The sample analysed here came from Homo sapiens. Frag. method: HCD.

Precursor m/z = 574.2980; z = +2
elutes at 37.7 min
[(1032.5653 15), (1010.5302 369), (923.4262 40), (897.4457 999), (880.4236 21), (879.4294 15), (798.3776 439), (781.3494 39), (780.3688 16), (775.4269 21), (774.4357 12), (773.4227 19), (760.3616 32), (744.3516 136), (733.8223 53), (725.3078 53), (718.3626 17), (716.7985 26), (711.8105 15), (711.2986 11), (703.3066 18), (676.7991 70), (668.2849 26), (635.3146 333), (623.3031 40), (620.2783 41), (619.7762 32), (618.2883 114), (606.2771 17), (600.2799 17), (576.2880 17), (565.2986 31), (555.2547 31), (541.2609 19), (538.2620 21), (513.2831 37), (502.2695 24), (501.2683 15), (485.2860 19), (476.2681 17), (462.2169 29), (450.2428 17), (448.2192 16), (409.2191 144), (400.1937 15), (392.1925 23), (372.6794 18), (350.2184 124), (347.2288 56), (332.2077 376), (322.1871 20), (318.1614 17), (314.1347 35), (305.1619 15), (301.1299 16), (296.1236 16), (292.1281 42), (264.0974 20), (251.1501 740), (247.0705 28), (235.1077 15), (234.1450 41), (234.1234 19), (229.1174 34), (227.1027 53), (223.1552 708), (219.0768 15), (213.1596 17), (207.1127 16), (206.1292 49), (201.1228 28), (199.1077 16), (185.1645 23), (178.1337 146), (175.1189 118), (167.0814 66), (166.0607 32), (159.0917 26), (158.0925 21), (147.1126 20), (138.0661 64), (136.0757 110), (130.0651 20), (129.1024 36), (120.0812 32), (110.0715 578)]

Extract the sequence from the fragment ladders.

The 2+ precursor ion, m/z 574.2980, has neutral mass 1146.581 Da.

y series | from C-terminus | start H2O + H+ (19.018):
y1 175.1189: +156.1011 = R
y2 322.1871: +147.0682 = F
y3 409.2191: +87.0320 = S
y4 538.2620: +129.0429 = E
y5 635.3146: +97.0526 = P
y6 798.3776: +163.0630 = Y
y7 897.4457: +99.0681 = V
y8 1010.5302: +113.0845 = L/I
From the final y ion to the full peptide (MH+): 137.06 = H

b series, reading in from the N-terminus, initial value a proton (1.007):
b2 251.1501: +250.1428 = a gap that may be H + L/I (this step gives no order)
b3 350.2184: +99.0683 = V
b4 513.2831: +163.0647 = Y

So the match is HLVYPESFR, and its mass works out to 1146.582 Da. The masses do not tell L from I, so that choice is not read from the ladders.

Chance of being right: 0.99
Assignments:
ion	m/z
y1	175.1189
y2	322.1871
y3	409.2191
y4	538.2620
y5	635.3146
y5^2	318.1614
y6	798.3776
y7	897.4457
y8	1010.5302
b2	251.1501
b3	350.2184
b4	513.2831
y1-NH3	158.0925
y2-NH3	305.1619
y3-NH3	392.1925
y5-NH3	618.2883
y6-H2O	780.3688
y6-NH3	781.3494
y7-H2O	879.4294
y7-NH3	880.4236
b3-H2O	332.2077
a2	223.1552
a4	485.2860
p-H2O^2	565.2986
int(LV-CO)	185.1645
int(PE-CO)	199.1077
int(SF-CO)	207.1127
int(LV)	213.1596
int(PE)	227.1027
int(SF)	235.1077
int(PES-H2O)	296.1236
int(PES)	314.1347
Imm-H	110.0715
Imm-F	120.0812
Imm-Y	136.0757